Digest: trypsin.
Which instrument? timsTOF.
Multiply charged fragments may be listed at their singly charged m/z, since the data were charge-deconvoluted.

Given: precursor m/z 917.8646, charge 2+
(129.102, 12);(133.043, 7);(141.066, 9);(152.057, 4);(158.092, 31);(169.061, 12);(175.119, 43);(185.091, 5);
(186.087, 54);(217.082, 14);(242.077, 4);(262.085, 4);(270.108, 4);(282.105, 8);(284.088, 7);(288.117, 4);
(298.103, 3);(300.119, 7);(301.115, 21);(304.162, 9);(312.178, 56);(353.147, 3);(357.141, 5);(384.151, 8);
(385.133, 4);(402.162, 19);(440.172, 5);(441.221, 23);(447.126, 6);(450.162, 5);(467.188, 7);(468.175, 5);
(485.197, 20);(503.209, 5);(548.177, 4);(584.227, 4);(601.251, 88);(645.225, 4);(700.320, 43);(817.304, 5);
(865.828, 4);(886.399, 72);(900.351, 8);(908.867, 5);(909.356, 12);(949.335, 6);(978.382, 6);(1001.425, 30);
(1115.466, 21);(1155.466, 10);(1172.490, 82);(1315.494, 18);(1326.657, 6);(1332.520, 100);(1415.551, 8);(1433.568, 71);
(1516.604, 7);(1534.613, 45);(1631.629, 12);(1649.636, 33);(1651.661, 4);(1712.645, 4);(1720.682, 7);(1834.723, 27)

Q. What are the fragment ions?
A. y1 175.119 | y2 312.178 | y3 441.221 | y4 601.251 | y5 700.320 | y6 886.399 | y7 1001.425 | y8 1115.466 | y9 1172.490 | y10 1332.520 | y11 1433.568 | y12 1534.613 | y13 1649.636 | y14 1720.682 | b2 186.087 | b3 301.115 | b4 402.162 | b5 503.209 | b9 949.335 | y4-NH3 584.227 | y9-NH3 1155.466 | y10-NH3 1315.494 | y11-H2O 1415.551 | y12-H2O 1516.604 | y13-H2O 1631.629 | b2-NH3 169.061 | b3-NH3 284.088 | b4-H2O 384.151 | b4-NH3 385.133 | b5-H2O 485.197 | b6-H2O 645.225 | a2 158.092 | parent-H2O++ 908.867 | parent-NH3++ 909.356 | parent 1834.723 | internal-DT 217.082 | internal-TC(cam) 262.085 | internal-ADT-H2O 270.108 | internal-ADT 288.117 | internal-C(cam)GND 447.126 | immonium C(cam) 133.043

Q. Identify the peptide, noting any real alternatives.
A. {"NADTTC(cam)GNDWVC(cam)EHR": "99%"}